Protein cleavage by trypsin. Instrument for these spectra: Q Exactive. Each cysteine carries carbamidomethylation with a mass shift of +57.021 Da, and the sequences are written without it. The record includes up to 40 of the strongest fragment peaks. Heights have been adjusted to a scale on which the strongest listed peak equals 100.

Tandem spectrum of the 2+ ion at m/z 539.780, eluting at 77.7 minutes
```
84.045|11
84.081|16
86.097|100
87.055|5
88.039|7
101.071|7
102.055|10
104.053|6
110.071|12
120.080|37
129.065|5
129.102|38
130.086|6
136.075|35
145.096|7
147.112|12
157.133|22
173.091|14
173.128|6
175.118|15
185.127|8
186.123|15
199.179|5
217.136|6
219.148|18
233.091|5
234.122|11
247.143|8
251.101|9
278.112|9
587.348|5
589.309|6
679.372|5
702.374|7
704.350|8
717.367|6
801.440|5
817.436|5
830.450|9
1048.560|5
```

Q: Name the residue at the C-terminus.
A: R = arginine.

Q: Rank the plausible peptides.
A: YNVDADLLR 0.99

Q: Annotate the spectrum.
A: 86.097: imm(L/I) | 136.075: imm(Y) | 175.118: y1 | 278.112: b2 | 702.374: y6 | 88.039: imm(D) | 587.348: y5 | 801.440: y7 | 87.055: imm(N)

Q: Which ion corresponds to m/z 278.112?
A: The peak at m/z 278.112 comes from b2, that is, the first 2 residues (YN), charge 1+.

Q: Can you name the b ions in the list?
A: b2.

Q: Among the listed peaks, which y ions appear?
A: y1, y5, y6 and y7.

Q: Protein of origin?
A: 54 kDa nucleoporin (NUP54, A0A671VBZ0), residues 572 to 580.